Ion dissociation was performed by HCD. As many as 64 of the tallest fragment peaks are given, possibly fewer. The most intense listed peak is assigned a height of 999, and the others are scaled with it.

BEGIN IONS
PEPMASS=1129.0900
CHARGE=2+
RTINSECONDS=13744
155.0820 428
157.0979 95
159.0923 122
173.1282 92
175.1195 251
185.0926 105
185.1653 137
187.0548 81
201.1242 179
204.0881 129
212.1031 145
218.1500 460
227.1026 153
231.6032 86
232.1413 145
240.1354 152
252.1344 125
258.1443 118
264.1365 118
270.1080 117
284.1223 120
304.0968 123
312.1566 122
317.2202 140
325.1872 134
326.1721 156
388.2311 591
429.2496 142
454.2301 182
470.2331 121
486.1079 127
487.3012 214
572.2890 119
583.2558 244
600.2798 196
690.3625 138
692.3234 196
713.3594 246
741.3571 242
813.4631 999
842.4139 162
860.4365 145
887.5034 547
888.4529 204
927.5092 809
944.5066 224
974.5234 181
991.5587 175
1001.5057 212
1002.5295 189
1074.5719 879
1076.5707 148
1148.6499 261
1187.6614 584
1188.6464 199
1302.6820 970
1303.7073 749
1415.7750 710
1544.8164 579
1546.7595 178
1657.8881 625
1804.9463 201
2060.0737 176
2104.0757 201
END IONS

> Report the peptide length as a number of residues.
The peptide is 21 residues long.

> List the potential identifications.
GPPSNFLEIDIFNPQTVGVGR
Reliability: very strong

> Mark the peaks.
[(175.1195, "y1"), (232.1413, "y2"), (388.2311, "y4"), (487.3012, "y5"), (813.4631, "y8"), (927.5092, "y9"), (1074.5719, "y10"), (1187.6614, "y11"), (1302.6820, "y12"), (1415.7750, "y13"), (1544.8164, "y14"), (1657.8881, "y15"), (1804.9463, "y16"), (155.0820, "b2"), (252.1344, "b3"), (600.2798, "b6"), (713.3594, "b7"), (842.4139, "b8"), (583.2558, "b6-NH3"), (572.2890, "a6"), (157.0979, "int. VG"), (173.1282, "int. TV-CO"), (185.0926, "int. PS"), (201.1242, "int. TV"), (212.1031, "int. NP"), (240.1354, "int. TVG-H2O"), (258.1443, "int. TVG")]

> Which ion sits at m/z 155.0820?
That peak, m/z 155.0820, is b2: the first 2 residues (GP), charge 1+.

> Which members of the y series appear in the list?
y1, y2, y4, y5, y8, y9, y10, y11, y12, y13, y14, y15 and y16.

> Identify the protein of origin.
Sorting nexin-12 (SNX12, Q9UMY4), residues 24 to 44.